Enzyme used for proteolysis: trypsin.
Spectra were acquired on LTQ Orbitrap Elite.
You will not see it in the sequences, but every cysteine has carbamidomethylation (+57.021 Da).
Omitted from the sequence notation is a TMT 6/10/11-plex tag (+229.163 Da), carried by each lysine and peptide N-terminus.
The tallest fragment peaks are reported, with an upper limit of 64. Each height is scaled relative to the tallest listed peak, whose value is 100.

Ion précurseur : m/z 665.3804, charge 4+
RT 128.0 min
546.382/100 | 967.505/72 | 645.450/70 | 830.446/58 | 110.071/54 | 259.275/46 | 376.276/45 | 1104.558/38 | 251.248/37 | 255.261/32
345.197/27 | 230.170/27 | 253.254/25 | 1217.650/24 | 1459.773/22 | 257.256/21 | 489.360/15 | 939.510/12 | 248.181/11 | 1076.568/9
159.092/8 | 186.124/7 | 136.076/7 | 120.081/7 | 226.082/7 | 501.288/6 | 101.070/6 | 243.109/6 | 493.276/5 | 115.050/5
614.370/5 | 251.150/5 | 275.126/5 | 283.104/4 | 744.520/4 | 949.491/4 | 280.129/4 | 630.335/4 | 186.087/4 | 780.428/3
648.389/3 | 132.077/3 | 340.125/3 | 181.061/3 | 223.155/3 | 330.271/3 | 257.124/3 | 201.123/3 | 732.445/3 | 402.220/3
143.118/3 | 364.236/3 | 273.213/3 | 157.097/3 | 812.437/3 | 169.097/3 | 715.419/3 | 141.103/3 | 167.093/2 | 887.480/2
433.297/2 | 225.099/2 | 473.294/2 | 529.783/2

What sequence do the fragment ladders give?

Precursor at m/z 665.3804 and 4+, hence neutral mass 2657.492 Da.

Starting from water plus a proton (19.018), the y series reads from the C-terminus:
y1 376.276: +357.258 = K(+229.16)
y2 489.360: +113.084 = L/I
y3 546.382: +57.022 = G
y4 645.450: +99.068 = V
y5 744.520: +99.070 = V
Remaining mass between the last y ion and MH+: 1913.98 = an open gap

We read the b series from the N-terminus, starting from a proton (1.007):
b1 345.197: +344.190 = possibly D, after taking off the terminal +229.16
b2 402.220: +57.023 = G
b3 501.288: +99.068 = V
b4 614.370: +113.082 = L/I
b5 715.419: +101.049 = T
b6 830.446: +115.027 = D
b7 967.505: +137.059 = H
b8 1104.558: +137.053 = H
b9 1217.650: +113.092 = L/I
b11 1459.773: +242.123 = tentatively E + L/I, order unknown

Joining the ladders at b 1459.773 and y 744.520: 455.21 = an open gap

Reading, N- to C-terminus: {344.190}GVLTDHHL{242.123}{455.21}VVGLK (unresolved stretches are given as masses). Leu and Ile weigh the same, so both are written L.

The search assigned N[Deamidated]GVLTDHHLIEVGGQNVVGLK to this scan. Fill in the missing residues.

- [TMT6plex]-N[Deamidated]: calculated 344.190, observed 344.190
- IE: calculated 242.127, observed 242.123
- VGGQN: calculated 455.213, observed 455.21
Peptide mass: 2657.491 Da (calculated).

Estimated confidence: very high, 99%
Marked peaks:
- 101.070: Imm-Q
- 110.071: Imm-H
- 115.050: int GG
- 157.097: int GV
- 186.087: int GQ
- 223.155: int HL-CO
- 230.170: cleaved tag
- 243.109: int QN
- 251.150: int HL
- 275.126: int HH
- 345.197: b1
- 364.236: int HLI
- 376.276: y1
- 402.220: b2
- 473.294: a3
- 489.360: y2
- 493.276: int HLIE
- 501.288: b3
- 546.382: y3
- 614.370: b4
- 645.450: y4
- 715.419: b5
- 744.520: y5
- 812.437: b6-H2O
- 830.446: b6
- 939.510: a7
- 949.491: b7-H2O
- 967.505: b7
- 1076.568: b19-H2O^2
- 1104.558: b8
- 1217.650: b9
- 1459.773: b11